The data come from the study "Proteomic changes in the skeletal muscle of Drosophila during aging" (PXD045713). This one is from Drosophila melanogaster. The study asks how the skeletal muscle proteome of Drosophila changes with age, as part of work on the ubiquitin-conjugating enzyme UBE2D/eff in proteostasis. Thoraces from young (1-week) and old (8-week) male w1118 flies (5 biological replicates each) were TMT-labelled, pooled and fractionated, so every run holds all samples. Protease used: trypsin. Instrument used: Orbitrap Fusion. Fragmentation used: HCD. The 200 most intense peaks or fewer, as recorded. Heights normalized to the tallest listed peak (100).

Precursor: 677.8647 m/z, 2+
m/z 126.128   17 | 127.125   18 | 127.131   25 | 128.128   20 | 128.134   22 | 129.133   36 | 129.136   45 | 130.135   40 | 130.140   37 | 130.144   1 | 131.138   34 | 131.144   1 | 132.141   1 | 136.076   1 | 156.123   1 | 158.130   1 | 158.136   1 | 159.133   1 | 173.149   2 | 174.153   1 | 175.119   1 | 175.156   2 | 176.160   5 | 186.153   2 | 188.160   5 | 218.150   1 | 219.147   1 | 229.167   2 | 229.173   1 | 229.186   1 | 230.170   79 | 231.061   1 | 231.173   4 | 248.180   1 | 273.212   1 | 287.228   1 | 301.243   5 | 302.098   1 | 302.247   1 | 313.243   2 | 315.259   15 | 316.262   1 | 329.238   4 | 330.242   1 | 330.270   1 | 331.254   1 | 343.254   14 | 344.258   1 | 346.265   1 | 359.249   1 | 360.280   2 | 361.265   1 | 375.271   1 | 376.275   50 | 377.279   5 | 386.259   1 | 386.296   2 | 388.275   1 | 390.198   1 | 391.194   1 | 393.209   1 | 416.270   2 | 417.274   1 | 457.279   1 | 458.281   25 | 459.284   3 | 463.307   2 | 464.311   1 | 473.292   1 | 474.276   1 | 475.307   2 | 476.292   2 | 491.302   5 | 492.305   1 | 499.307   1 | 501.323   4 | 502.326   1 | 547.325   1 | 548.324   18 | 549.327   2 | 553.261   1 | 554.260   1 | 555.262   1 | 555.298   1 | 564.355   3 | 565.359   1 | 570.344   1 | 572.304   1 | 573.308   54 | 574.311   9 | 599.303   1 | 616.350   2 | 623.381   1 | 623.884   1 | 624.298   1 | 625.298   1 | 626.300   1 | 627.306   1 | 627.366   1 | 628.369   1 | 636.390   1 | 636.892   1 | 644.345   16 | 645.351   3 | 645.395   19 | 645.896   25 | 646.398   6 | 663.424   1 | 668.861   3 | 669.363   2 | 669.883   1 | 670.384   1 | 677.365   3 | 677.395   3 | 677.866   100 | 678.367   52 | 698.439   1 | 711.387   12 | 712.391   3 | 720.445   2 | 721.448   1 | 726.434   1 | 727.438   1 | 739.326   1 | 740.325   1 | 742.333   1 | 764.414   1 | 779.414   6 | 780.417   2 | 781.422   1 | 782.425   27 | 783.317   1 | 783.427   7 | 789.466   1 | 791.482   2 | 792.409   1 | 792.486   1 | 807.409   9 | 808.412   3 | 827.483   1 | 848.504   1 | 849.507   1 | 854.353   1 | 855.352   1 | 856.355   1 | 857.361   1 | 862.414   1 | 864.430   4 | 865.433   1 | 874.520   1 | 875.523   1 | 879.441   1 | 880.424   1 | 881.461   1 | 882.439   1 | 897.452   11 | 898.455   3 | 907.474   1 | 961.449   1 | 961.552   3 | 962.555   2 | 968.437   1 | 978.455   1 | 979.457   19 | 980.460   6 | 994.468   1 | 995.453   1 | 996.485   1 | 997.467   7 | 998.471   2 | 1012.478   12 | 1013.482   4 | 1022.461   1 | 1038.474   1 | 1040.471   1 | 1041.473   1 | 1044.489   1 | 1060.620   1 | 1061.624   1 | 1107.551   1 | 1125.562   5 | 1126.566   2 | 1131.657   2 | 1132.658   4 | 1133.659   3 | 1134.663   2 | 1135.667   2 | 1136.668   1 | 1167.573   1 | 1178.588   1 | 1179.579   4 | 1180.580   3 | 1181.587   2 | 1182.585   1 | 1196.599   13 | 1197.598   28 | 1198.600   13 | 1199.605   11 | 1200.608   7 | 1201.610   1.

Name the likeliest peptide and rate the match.
[TMT6plex]-IDDAYGDK[TMT6plex] (confidence 99%)

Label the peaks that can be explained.
| m/z | ion |
|---|---|
| 376.275 | y1 +K[TMT6plex] |
| 491.302 | y2 +D |
| 548.324 | y3 +G |
| 711.387 | y4 +Y |
| 782.425 | y5 +A |
| 897.452 | y6 +D |
| 1012.478 | y7 +D |
| 343.254 | b1 +[TMT6plex]-I |
| 458.281 | b2 +D |
| 573.308 | b3 +D |
| 644.345 | b4 +A |
| 807.409 | b5 +Y |
| 864.430 | b6 +G |
| 979.457 | b7 +D |
| 359.249 | y1-NH3 |
| 473.292 | y2-H2O |
| 474.276 | y2-NH3 |
| 764.414 | y5-H2O |
| 879.441 | y6-H2O |
| 880.424 | y6-NH3 |
| 994.468 | y7-H2O |
| 995.453 | y7-NH3 |
| 555.298 | b3-H2O |
| 961.449 | b7-H2O |
| 315.259 | a1 |
| 616.350 | a4 |
| 779.414 | a5 |
| 668.861 | precursor-H2O(2+) |
| 677.866 | precursor(2+) |
| 231.061 | internal DD |
| 302.098 | internal DDA |
| 136.076 | imm. Y |
| 230.170 | cleaved tag |
| 126.128 | reporter |
| 127.125 | reporter |
| 127.131 | reporter |
| 128.128 | reporter |
| 128.134 | reporter |
| 129.133 | reporter |
| 129.136 | reporter |
| 130.135 | reporter |
| 130.140 | reporter |
| 130.144 | reporter |
| 131.138 | reporter |
| 131.144 | reporter |
| 132.141 | reporter isotope |
| 231.173 | cleaved tag isotope |
| 316.262 | a1 isotope |
| 344.258 | b1 isotope |
| 377.279 | y1 isotope |
| 459.284 | b2 isotope |
| 492.305 | y2 isotope |
| 549.327 | y3 isotope |
| 574.311 | b3 isotope |
| 645.351 | b4 isotope |
| 669.363 | precursor-H2O(2+) isotope |
| 678.367 | precursor(2+) isotope |
| 712.391 | y4 isotope |
| 780.417 | a5 isotope |
| 781.422 | a5 2nd isotope |
| 783.427 | y5 isotope |
| 808.412 | b5 isotope |
| 865.433 | b6 isotope |
| 898.455 | y6 isotope |
| 980.460 | b7 isotope |
| 1013.482 | y7 isotope |
Probable co-eluting peptide: [TMT6plex]-VSM[Oxidation]AGVTSK[TMT6plex] (2+), giving b2 416.270, y2 463.307, y3 564.355, y4 663.424, y5 720.445, y6 791.482